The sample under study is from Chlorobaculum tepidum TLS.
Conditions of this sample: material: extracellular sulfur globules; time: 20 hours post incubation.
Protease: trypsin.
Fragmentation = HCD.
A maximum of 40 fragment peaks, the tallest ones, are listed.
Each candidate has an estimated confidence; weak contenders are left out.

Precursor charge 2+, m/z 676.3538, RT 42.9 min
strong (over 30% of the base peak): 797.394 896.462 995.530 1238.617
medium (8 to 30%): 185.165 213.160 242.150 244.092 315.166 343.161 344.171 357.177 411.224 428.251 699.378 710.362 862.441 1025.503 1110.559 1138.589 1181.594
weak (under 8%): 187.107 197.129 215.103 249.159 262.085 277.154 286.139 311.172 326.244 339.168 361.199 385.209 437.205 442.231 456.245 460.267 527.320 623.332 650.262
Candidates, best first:
#1 IGADVVSSYVWR (confidence 99%)
Modified residues: none
Elemental formula: C62H94N16O18
Bonds covered: 10 of 11
Organism: Chlorobaculum tepidum
Fragment matches: y7 896.462 | y6 797.394 | y11 1238.617 | y8 995.530 | y9 1110.559 | GADV internal 343.161 | b4 357.177 | y5 710.362 | GAD internal 244.092 | a5 428.251 | y10 1181.594 | b3 242.150 | y2-NH3 344.171 | VS internal 187.107 | b5 456.245 | ADV internal 286.139 | y2 361.199 | y4 623.332 | ADVV internal 385.209 | DV internal 215.103 | y3 460.267 | VSSY internal 437.205 | b4-H2O 339.168